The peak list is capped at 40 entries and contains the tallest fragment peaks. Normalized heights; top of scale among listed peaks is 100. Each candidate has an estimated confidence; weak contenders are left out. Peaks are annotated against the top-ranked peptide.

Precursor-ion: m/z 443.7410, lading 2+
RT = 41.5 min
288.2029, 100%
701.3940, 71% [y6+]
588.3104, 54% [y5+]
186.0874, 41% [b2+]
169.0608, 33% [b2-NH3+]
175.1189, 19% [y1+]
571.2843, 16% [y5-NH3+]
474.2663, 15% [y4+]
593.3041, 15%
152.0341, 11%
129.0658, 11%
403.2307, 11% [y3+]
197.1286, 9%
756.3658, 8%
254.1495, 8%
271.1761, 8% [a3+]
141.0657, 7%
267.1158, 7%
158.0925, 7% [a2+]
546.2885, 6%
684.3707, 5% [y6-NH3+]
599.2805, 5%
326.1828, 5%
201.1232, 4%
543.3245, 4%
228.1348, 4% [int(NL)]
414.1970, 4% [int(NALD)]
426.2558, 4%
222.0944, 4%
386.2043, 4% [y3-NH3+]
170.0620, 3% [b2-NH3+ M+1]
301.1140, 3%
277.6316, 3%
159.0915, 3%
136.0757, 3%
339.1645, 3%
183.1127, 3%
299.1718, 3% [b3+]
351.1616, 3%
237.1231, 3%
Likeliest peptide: ANLNALDR, 0.50 or ANLNADLR, 0.50
Two adjacent residues could be the other way round.
Neutral mass: 885.467 Da

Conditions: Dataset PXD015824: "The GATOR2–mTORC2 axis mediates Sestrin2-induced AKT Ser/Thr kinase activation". The sample under study is from Homo sapiens. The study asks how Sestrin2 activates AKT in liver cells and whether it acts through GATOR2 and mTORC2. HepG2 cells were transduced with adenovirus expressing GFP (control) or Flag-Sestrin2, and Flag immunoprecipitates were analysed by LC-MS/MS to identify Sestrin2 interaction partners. Sample details: strain: HepG2; material: cell lysate; extract: anti-Flag pull-down; time: 24 h after adenovirus. Enzyme: trypsin. Mass spectrometer: Orbitrap Fusion. Fragmentation method: HCD.